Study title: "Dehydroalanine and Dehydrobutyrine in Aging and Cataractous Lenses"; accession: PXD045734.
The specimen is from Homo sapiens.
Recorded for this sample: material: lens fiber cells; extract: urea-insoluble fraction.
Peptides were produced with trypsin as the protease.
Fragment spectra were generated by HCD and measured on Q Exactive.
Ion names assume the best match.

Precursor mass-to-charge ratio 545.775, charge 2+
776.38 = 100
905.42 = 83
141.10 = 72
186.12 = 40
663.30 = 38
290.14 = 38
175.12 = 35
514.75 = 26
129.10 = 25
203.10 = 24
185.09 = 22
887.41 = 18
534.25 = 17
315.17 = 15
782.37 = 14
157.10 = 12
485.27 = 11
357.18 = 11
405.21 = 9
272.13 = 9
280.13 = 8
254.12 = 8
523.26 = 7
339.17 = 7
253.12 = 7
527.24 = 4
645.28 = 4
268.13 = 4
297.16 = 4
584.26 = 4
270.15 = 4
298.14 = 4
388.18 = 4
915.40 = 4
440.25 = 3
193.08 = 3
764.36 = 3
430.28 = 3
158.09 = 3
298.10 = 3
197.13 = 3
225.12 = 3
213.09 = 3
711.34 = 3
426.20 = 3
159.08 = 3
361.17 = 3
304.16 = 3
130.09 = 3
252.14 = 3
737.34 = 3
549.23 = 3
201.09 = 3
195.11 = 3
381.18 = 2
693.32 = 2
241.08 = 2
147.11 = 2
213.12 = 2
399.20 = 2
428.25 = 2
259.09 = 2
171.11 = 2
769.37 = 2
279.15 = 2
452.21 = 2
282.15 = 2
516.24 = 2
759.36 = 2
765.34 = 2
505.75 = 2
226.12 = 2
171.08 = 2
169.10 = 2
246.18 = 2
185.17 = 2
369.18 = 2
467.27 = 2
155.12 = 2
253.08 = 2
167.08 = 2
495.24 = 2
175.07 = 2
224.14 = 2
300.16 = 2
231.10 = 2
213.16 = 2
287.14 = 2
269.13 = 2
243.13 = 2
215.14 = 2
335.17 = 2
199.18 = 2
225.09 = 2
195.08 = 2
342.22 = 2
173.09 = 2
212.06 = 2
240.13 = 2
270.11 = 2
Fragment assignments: 158.09 [y1-NH3], 175.12 [y1], 186.12 [b1], 203.10 [ET-CO internal], 213.09 [ET-H2O internal], 215.14 [EI-CO internal], 225.12 [EI-H2O internal], 231.10 [ET internal], 241.08 [EE-H2O internal], 243.13 [EI internal], 259.09 [EE internal], 270.15 [b4-H2O++], 279.15 [b4++], 287.14 [y2-NH3], 297.16 [b2-H2O], 298.14 [b2-NH3], 304.16 [y2], 315.17 [b2], 388.18 [y3-NH3], 405.21 [y3], 428.25 [b3], 534.25 [y4], 645.28 [y5-H2O], 663.30 [y5], 759.36 [y6-NH3], 769.37 [b6-H2O], 776.38 [y6], 887.41 [y7-H2O], 905.42 [y7]
Ranked matches:
- [+57.0215]-KEIEETER [75%]
- K[+57.0215]EIEETER [10%]
Source protein: Filensin (BFSP1, Q12934)
Position in protein: 276-283
Species: Homo sapiens